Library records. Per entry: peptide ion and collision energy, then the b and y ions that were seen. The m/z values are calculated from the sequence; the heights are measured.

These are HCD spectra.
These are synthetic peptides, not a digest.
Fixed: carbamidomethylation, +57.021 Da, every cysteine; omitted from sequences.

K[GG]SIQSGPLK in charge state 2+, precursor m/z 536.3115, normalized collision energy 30
147.113  60 = y1
330.177  18 = b2
357.250  15 = y3
414.271  32 = y4
443.261  23 = b3
501.303  66 = y5
571.320  16 = b4
629.362  44 = y6
715.373  25 = b6
742.446  92 = y7
829.478  100 = y8
925.510  24 = b8

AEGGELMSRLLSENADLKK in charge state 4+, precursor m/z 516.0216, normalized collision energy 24
147.113  1 = y1
201.087  32 = b2
258.108  1 = b3
344.703  2 = y6^2
388.292  2 = y3
409.224  2 = y7^2
452.740  3 = y8^2
458.596  2 = y12^3
502.277  4 = y13^3
503.319  3 = y4
509.282  2 = y9^2
539.971  7 = y14^3
574.356  2 = y5
582.985  2 = y15^3
601.993  5 = y16^3
621.000  100 = y17^3
643.875  2 = y11^2
664.014  9 = y18^3
687.391  13 = y12^2
688.399  7 = y6
752.911  21 = y13^2
809.453  13 = y14^2
817.441  2 = y7
873.975  1 = y15^2
904.473  8 = y8

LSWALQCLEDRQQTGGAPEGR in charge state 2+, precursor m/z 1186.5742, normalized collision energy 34
175.119  33 = y1
232.140  100 = y2
458.236  83 = y4
578.794  100 = y11^2
586.294  17 = y6
636.308  33 = y12^2
643.316  33 = y7
1000.481  33 = y10
1156.582  50 = y11

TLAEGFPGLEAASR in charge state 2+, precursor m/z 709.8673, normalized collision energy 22
215.139  22 = b2
262.151  3 = y2
286.176  15 = b3
333.188  2 = y3
400.717  4 = y8^2
404.225  4 = y4
415.219  14 = b4
472.240  6 = b5
474.251  1 = y9^2
533.268  5 = y5
567.283  4 = y11^2
602.801  31 = y12^2
619.309  33 = b6
646.352  1 = y6
659.344  2 = y13^2
703.373  5 = y7
716.361  1 = b7
800.426  100 = y8
886.467  2 = b9
947.495  8 = y9
1004.516  21 = y10
1133.559  10 = y11
1204.596  13 = y12

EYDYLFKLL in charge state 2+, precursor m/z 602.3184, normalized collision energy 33
132.102  18 = y1
245.186  29 = y2
293.113  12 = b2
373.281  100 = y3
408.140  24 = b3
520.349  87 = y4
571.203  5 = b4
633.433  47 = y5
684.288  5 = b5
796.497  21 = y6
911.524  27 = y7
1072.535  5 = b8

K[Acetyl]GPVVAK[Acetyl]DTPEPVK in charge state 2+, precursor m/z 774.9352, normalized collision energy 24
147.113  5 = y1
228.134  16 = b2
325.187  4 = b3
343.234  21 = y3
424.255  33 = b4
472.277  1 = y4
523.324  42 = b5
563.311  2 = y10^2
569.329  16 = y5
594.361  12 = b6
652.348  4 = b12^2
661.372  100 = y12^2
670.377  17 = y6
689.882  9 = y13^2
764.466  10 = b7
785.404  18 = y7
879.493  10 = b8
955.509  22 = y8
980.541  8 = b9
1026.547  78 = y9
1125.615  50 = y10
1206.636  12 = b11
1224.683  5 = y11
1321.736  19 = y12
1378.758  6 = y13
1402.758  5 = b13

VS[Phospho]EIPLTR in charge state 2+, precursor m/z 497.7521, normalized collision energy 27
175.119  3 = y1
243.655  8 = y4^2
267.074  5 = b2
276.167  1 = y2
300.197  1 = y5^2
389.251  2 = y3
396.117  3 = b3
486.303  100 = y4
509.201  2 = b4
599.388  14 = y5
728.430  10 = y6
895.428  8 = y7

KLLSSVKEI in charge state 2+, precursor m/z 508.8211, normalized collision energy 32
132.102  25 = y1
242.186  29 = b2
261.145  14 = y2
355.270  32 = b3
389.239  75 = y3
442.302  11 = b4
443.274  61 = b8^2
488.308  11 = y4
529.334  14 = b5
575.340  18 = y5
628.403  86 = b6
662.372  64 = y6
756.498  46 = b7
775.456  100 = y7
885.540  14 = b8
888.540  46 = y8